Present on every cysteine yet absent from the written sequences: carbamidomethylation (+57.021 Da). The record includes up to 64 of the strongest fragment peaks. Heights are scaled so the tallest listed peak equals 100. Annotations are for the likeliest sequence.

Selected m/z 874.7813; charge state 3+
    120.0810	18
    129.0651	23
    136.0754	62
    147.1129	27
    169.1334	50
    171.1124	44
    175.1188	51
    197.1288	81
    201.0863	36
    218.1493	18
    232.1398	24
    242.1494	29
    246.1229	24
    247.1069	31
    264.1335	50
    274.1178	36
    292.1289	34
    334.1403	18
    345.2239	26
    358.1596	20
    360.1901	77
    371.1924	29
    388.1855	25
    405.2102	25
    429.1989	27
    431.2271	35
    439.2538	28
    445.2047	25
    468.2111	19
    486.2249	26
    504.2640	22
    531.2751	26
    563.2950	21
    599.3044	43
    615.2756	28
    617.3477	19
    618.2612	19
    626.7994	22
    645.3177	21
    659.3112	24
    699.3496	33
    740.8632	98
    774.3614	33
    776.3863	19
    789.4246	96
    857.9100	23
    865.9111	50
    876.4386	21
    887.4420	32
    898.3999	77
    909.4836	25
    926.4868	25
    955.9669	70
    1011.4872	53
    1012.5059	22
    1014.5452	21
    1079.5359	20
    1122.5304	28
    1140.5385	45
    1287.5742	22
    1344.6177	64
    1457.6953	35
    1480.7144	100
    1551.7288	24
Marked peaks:
- 175.12: y1
- 789.42: y6
- 926.49: y7
- 1480.71: y12
- 740.86: y12²⁺
- 776.39: y13²⁺
- 857.91: y14²⁺
- 955.97: y16²⁺
- 1012.51: y17²⁺
- 171.11: b2
- 242.15: b3
- 371.19: b4
- 599.30: b6
- 358.16: internal ELD
- 360.19: internal PVY
- 429.20: internal AELD
- 431.23: internal PVYA
- 439.25: internal LDLP
- 136.08: Imm-Y
Proposed peptide: LGAELDLPVYAPEDVNHPLW[Trp->Kynurenin]VDR
Confidence: strong, 85%
Not ruled out: none of these (very weak, 15%)
Molecular formula: C119H180N30O37
Calculated mass: 2621.3126 Da
Error: +3.6 ppm
Cleavages seen: 11 of 22
Neutral mass: 2621.322 Da

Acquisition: The sample was digested using trypsin. Fragmentation: HCD; instrument: Q Exactive.